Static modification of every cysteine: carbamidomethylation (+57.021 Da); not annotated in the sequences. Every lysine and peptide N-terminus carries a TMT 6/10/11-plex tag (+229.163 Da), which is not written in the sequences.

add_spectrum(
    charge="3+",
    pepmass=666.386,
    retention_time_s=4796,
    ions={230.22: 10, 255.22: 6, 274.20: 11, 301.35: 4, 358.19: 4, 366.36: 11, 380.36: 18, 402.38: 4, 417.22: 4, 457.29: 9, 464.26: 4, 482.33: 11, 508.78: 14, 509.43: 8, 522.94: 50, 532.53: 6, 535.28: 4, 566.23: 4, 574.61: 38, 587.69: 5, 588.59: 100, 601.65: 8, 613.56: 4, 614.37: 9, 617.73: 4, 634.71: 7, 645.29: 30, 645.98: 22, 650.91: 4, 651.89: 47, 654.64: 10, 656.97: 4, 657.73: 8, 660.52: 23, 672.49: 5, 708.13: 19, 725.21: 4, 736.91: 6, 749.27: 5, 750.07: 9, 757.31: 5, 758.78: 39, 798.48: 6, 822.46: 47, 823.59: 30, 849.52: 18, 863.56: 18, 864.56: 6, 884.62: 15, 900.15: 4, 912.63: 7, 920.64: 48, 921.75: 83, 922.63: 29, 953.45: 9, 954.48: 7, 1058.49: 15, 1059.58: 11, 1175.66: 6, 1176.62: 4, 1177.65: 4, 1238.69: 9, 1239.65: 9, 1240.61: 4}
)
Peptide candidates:
1. ATKPGMMPAATPLPR (99%)
Elemental formula: C83[13C]8H155N21[15N]2O22S2
Monoisotopic mass: 1996.1368 Da
Share of listed intensity explained: 45%
Cleavages seen: 10 of 14
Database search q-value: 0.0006
Neutral mass: 1996.136 Da
Residues whose order the peaks leave open: P4-G5, P8-A9, P12-L13, P14-R15
Peaks accounted for: 482.33 y4, 654.64 y6, 822.46 y8, 953.45 y9, 1238.69 y12, 301.35 b1, 402.38 b2, 380.36 b3++, 457.29 b5++, 522.94 b6++, 1175.66 b7, 588.59 b7++, 672.49 b9++, 708.13 b10++, 758.78 b11++, 863.56 b13++, 255.22 y2-NH3, 464.26 y4-H2O, 660.52 p-H2O+++, 823.59 y8 13C, 954.48 y9 13C, 1176.62 b7 13C, 1239.65 y12 13C

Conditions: Sample source (organism): Paratrimastix pyriformis. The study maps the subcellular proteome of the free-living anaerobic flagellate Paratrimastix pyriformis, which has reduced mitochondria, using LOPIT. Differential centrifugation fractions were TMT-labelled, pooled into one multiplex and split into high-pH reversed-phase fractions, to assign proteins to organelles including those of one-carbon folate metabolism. Sample details: material: cells; tmt channels: differential centrifugation subcellular fractions (LOPIT). Peptides were generated by digestion with trypsin. Mass spectrometer Orbitrap Fusion, fragmentation CID. Fragments were measured at unit resolution, so match them within 0.5 m/z.